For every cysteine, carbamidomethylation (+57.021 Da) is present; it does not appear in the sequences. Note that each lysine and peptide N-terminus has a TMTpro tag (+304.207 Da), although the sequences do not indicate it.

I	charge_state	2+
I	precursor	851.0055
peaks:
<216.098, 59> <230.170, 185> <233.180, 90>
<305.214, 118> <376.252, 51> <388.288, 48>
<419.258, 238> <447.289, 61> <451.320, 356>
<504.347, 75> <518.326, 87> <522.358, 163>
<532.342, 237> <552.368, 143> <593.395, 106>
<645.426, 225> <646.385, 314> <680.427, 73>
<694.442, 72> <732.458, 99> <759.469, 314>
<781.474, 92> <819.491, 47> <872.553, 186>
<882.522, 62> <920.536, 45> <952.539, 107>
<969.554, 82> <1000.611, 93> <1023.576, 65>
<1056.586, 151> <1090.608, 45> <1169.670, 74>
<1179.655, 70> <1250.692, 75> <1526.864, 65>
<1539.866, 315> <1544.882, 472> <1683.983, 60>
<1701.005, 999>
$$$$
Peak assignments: [(451.32, "y1"), (522.36, "y2"), (593.40, "y3"), (694.44, "y4"), (781.47, "y5"), (882.52, "y6"), (969.55, "y7"), (1056.59, "y8"), (1169.67, "y9"), (419.26, "b1"), (532.34, "b2"), (645.43, "b3"), (732.46, "b4"), (819.49, "b5"), (920.54, "b6"), (1179.66, "b9"), (1250.69, "b10"), (1090.61, "b8-H2O"), (504.35, "a2"), (1701.01, "precursor"), (305.21, "cleaved tag")]
Top candidate: NLLSSTSTAAK
Chance of being right: 0.99
PTMs: only the fixed ones | Molecular formula: C61[13C]14H131N15[15N]4O24 | Calculated monoisotopic mass: 1699.9965 Da | Backbone bonds with an ion: 10 of 10 | Source protein: Protein phosphatase 1 regulatory subunit (PPP1R12A, A0A9F5JCV6) | Species: Python bivittatus

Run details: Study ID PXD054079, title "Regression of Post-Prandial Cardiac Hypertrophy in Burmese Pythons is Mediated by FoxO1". Sample from Python bivittatus. Recorded for this sample: material: heart ventricle tissue; mixed: pooled feeding timepoints (TMT multiplex). enzyme=trypsin. The data come from Q Exactive HF-X. The peak lists were processed by MaxQuant, which moves fragments of known charge to their 1+ m/z.